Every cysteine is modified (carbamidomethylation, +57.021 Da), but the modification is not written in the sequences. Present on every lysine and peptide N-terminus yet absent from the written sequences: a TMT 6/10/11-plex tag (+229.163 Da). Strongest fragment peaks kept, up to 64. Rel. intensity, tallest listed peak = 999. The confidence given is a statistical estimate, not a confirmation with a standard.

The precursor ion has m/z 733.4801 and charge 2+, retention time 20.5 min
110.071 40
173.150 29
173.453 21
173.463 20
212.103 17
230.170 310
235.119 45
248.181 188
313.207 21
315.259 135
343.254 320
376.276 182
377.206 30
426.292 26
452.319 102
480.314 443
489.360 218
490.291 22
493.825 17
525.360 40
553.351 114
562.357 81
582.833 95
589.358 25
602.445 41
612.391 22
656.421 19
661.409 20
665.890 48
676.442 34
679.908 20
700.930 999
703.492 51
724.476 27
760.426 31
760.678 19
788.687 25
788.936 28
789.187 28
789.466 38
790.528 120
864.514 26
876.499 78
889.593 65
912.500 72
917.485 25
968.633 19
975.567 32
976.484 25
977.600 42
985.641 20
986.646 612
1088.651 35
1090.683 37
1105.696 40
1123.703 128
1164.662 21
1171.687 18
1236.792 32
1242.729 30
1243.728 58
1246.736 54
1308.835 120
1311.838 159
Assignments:
y1 +K: 376.276
y2 +I: 489.360
y3 +I: 602.445
y4 +T: 703.492
y5 +S: 790.528
y6 +V: 889.593
y7 +P: 986.646
y7++: 493.825
y8 +H: 1123.703
y8++: 562.357
b1 +I: 343.254
b2 +H: 480.314
b4 +PV: 676.442
b6 +ST: 864.514
b7 +I: 977.600
b8 +I: 1090.683
y7-H2O: 968.633
y8-H2O: 1105.696
y8-H2O++: 553.351
a1: 315.259
a2: 452.319
prec-H2O++: 724.476
int. HP: 235.119
H immonium: 110.071
intact tag: 230.170
Top hit: IHPVSTIIK
Reliability: near certain, 99%
PTMs: only the fixed ones
Precursor error: +1.5 ppm
Intensity explained: 55%
Backbone bonds with an ion: 8 of 8
Apparently also in the isolation window: M[Oxidation]LVSGAGDIK (2+, m/z 732.93): b2 490.291, b3 589.358, y4 661.409, y6 789.466, y7 876.499, y8 975.567, y9 1088.651

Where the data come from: Sample source (organism): Homo sapiens. The sample: material: sperm from semen; clinical group: normal. Enzymatic digestion was performed using trypsin. Instrument: Orbitrap Fusion; fragmentation: HCD.